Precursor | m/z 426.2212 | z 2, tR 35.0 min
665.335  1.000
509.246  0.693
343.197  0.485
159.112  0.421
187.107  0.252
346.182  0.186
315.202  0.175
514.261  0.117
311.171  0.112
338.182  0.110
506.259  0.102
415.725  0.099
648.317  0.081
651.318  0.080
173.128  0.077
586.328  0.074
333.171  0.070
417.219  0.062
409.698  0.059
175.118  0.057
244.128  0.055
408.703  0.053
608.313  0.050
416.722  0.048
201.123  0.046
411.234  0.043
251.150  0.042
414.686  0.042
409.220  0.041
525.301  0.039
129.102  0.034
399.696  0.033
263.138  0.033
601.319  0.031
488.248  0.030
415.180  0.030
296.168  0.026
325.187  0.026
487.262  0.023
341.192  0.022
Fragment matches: [(159.112, "a2"), (175.118, "y1"), (187.107, "b2"), (244.128, "b3"), (263.138, "internal VY"), (315.202, "a4"), (325.187, "b4-H2O"), (333.171, "y6 2+"), (343.197, "b4"), (346.182, "y3"), (417.219, "prec-H2O 2+"), (488.248, "b5-H2O"), (506.259, "b5"), (509.246, "y4"), (608.313, "y5"), (665.335, "y6")]
Possible identities:
* SVGVYGNR: firm, 99%
PTMs: none
Formula: C36H58N12O12
Bond coverage: 5 of 7
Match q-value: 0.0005
Precursor neutral mass: 850.428 Da

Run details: Sample details: organism: acid mine drainage microbial community; material: biofilm; time: time point 0; setting: laboratory bioreactor, 40 °C, aerobic. Enzymatic digestion was performed using trypsin. The instrument in this experiment was LTQ Orbitrap Velos; ions were fragmented by CID.